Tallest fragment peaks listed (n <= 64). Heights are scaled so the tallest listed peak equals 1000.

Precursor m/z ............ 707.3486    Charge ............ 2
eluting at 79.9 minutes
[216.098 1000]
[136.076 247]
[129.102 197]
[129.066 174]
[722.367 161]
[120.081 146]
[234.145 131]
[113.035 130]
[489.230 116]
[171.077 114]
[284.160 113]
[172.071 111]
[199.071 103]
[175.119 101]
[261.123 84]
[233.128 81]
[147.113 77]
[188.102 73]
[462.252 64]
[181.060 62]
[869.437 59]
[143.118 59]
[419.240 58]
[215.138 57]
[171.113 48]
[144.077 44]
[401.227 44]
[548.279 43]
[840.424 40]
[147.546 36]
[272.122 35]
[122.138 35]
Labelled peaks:
| m/z | ion |
|---|---|
| 147.113 | y1 |
| 234.145 | y2 |
| 462.252 | y4 |
| 722.367 | y6 |
| 869.437 | y7 |
| 216.098 | b2 |
| 129.102 | y1-H2O |
| 199.071 | b2-NH3 |
| 188.102 | a2 |
| 215.138 | internal IT |
| 233.128 | internal PY-CO |
| 261.123 | internal PY |
| 489.230 | internal PYLD |
| 120.081 | immonium F |
| 136.076 | immonium Y |
Best candidate: TNITDFPYLDSK [0.99]
Modified residues: none
Molecular formula: C64H96N14O22
Mass error: +0.2 ppm
Organism: Priestia megaterium
Observed mass: 1412.683 Da

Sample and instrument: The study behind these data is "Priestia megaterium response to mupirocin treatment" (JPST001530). Species: Priestia megaterium NBRC 15308 = ATCC 14581. Protein digestion was performed with trypsin. Acquired on Q Exactive.